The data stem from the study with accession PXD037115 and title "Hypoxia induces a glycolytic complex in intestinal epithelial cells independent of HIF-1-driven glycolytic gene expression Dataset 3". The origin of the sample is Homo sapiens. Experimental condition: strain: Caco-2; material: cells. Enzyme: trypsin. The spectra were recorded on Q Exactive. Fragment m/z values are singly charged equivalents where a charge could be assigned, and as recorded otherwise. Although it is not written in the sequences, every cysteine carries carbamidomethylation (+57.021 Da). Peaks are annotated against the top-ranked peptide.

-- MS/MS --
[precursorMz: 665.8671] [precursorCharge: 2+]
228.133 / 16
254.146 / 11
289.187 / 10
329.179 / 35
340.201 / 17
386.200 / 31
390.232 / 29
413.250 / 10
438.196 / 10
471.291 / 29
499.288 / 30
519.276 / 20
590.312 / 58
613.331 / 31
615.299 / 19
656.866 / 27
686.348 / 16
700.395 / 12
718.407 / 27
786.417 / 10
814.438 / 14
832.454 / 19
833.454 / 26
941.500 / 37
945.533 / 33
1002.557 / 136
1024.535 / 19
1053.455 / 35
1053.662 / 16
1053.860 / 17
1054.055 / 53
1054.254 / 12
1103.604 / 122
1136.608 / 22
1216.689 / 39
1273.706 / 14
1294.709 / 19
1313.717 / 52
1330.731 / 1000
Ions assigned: y3 +AAK = 289.187 | y4 +T = 390.232 | y5 +E = 519.276 | y6 +A = 590.312 | y7 +K = 718.407 | y8 +N = 832.454 | y9 +L = 945.533 | y10 +G = 1002.557 | y11 +T = 1103.604 | y12 +L = 1216.689 | y13 +G = 1273.706 | b3 +GGL = 228.133 | b4 +T = 329.179 | b5 +G = 386.200 | b6 +L = 499.288 | b7 +N = 613.331 | b10 +KAE = 941.500 | y7-H2O = 700.395 | y8-H2O = 814.438 | b11-H2O = 1024.535 | a6 = 471.291 | parent-H2O^2 = 656.866 | parent = 1330.731 | int GLNK = 413.250
Ranking:
1. GGLTGLNKAETAAK [near certain]
Modified residues: none
Elemental formula: C56H99N17O20
Theoretical neutral mass: 1329.7252 Da
Mass error: -4.2 ppm
Share of listed intensity explained: 84%
Cleavage: one end was not made by the enzyme
Order not shown by the fragments: A12-K14